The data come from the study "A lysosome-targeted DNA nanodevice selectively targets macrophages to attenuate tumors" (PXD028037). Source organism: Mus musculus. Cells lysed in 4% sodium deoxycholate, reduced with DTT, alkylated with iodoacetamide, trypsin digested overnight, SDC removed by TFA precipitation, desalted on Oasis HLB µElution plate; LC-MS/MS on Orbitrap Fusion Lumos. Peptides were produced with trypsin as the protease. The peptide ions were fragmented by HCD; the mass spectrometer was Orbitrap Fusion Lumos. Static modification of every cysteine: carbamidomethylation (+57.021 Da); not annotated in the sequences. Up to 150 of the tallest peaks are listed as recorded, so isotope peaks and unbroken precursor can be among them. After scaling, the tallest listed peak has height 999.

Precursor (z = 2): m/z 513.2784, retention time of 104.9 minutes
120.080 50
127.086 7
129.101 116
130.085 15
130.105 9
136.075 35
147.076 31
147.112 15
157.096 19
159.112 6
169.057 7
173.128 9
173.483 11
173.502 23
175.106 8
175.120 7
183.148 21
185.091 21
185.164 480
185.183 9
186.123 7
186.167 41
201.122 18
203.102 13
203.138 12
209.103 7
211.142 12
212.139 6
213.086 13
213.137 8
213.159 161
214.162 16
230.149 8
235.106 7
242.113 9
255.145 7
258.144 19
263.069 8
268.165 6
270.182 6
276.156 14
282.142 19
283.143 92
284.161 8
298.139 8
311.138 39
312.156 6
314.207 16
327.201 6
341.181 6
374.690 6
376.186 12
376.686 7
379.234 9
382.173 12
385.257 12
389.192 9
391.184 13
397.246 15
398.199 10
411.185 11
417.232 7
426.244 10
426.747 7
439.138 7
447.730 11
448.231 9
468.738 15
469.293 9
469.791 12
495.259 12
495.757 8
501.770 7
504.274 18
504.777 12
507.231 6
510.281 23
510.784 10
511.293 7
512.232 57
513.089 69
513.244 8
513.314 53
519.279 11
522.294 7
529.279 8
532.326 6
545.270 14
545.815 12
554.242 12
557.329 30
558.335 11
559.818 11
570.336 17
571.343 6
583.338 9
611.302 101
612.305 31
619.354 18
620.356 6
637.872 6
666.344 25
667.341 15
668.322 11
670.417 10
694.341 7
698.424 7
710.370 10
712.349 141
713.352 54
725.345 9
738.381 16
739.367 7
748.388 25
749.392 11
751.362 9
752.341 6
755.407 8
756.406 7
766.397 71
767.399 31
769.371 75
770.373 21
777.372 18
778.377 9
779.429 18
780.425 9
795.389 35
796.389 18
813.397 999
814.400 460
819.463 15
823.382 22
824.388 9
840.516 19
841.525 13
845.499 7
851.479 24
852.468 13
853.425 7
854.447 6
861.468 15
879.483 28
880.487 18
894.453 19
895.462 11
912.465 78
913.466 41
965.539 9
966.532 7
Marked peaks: 147.076 (y(2)); 411.185 (y(4)); 611.302 (y(6)); 712.349 (y(7)); 813.397 (y(8)); 912.465 (y(9)); 213.159 (b(2)); 314.207 (b(3)); 766.397 (b(7)); 879.483 (b(8)); 694.341 (y(7)-18); 795.389 (y(8)-18); 894.453 (y(9)-18); 397.246 (b(4)-18); 748.388 (b(7)-18); 861.468 (b(8)-18); 185.164 (a(2)); 504.274 (precursor-18^2); 173.128 (internal-VT-28); 185.091 (internal-TT-18); 201.122 (internal-VT); 203.102 (internal-TT); 186.167 (a(2) isotope); 214.162 (b(2) isotope); 504.777 (precursor-18^2 isotope); 612.305 (y(6) isotope); 713.352 (y(7) isotope); 749.392 (b(7)-18 isotope); 767.399 (b(7) isotope); 796.389 (y(8)-18 isotope); 814.400 (y(8) isotope); 880.487 (b(8) isotope); 895.462 (y(9)-18 isotope); 913.466 (y(9) isotope)
Likeliest peptide: LVTTVTEIAG with a sodium ion in place of a proton (+21.982 Da); the site is not settled
How sure: 90%
Source protein: Adenylyl cyclase-associated protein 1 (Cap1, P40124)
Organism: Mus musculus